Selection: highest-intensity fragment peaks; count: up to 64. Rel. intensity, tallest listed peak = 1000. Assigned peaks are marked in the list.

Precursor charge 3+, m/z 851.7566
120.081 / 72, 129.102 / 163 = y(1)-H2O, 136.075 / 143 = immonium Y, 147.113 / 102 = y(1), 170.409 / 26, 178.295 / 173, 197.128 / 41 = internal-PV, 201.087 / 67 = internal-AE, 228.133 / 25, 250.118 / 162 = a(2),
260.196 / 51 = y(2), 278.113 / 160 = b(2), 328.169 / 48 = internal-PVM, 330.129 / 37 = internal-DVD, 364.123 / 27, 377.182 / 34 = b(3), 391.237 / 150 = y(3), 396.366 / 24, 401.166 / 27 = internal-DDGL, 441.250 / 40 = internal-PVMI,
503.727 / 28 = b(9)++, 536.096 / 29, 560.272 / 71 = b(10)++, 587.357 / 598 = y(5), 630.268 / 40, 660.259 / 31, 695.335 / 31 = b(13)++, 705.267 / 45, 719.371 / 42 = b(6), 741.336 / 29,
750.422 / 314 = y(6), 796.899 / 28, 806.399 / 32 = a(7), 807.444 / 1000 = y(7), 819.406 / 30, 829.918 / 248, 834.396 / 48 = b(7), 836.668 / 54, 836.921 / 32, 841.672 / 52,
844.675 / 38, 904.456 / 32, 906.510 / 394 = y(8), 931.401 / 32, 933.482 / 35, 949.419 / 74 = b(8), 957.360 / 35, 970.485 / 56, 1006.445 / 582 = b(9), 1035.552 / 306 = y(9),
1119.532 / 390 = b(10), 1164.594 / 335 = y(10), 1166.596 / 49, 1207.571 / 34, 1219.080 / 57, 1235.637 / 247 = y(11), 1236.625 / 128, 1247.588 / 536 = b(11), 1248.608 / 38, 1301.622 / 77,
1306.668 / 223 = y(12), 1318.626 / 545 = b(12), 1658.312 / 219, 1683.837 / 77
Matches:
- [Carbamidomethyl]-GYVKDVDDGLQAAEEVGYPVMIK	more likely than not, 65%
- another sequence or form	less likely, 35%
Measured neutral mass: 2552.248 Da

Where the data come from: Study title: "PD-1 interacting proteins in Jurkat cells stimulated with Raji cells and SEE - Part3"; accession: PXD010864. Organism of origin: Homo sapiens. Recorded for this sample: strain: Jurkat T cells with Raji B cells; material: cell lysate; extract: Strep-Tactin affinity purification of PD-1 complexes. Proteolysis was carried out with trypsin. Data acquired on Orbitrap Fusion Lumos. Where isotope peaks gave a fragment's charge, it was converted to its singly charged m/z.